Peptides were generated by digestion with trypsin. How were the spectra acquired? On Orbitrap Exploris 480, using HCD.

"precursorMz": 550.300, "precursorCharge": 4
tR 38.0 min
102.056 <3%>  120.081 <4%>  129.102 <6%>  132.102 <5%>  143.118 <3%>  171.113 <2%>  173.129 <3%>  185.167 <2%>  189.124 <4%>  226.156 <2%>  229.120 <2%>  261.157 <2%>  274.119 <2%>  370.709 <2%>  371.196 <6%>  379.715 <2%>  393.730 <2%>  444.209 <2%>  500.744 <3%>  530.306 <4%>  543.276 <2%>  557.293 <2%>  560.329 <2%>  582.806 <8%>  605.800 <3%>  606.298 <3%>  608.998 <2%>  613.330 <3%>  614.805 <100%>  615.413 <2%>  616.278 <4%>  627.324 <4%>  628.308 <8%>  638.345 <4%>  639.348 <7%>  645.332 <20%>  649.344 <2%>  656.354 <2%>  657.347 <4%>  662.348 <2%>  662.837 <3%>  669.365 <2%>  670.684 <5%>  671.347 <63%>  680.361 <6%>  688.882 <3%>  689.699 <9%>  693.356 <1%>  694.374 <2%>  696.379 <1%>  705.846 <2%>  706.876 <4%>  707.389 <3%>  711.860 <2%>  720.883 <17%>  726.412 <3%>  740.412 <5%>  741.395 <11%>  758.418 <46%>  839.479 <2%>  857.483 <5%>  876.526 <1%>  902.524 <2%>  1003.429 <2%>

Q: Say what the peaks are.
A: 132.102 is y(1)+, 189.124 is y(2)+, 530.306 is y(5)+, 645.332 is y(6)+, 758.418 is y(7)+, 379.715 is y(7)++, 857.483 is y(8)+, 226.156 is b(2)+, 616.278 is b(6)+, 444.209 is b(8)++, 500.744 is b(9)++, 557.293 is b(10)++, 614.805 is b(11)++, 671.347 is b(12)++, 720.883 is b(13)++, 608.998 is b(16)+++, 670.684 is b(18)+++, 689.699 is b(19)+++, 171.113 is y(2)-H2O+, 627.324 is y(6)-H2O+, 628.308 is y(6)-NH3+, 740.412 is y(7)-H2O+, 741.395 is y(7)-NH3+, 370.709 is y(7)-H2O++, 371.196 is y(7)-NH3++, 839.479 is y(8)-H2O+, 605.800 is b(11)-H2O++, 606.298 is b(11)-NH3++, 662.348 is b(12)-H2O++, 662.837 is b(12)-NH3++, 229.120 is int. ID

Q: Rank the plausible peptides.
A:
  KPM(+15.99)GADDRIIDIVLDRANGL, probability 99%

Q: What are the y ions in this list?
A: y1, y2, y5, y6, y7 and y8.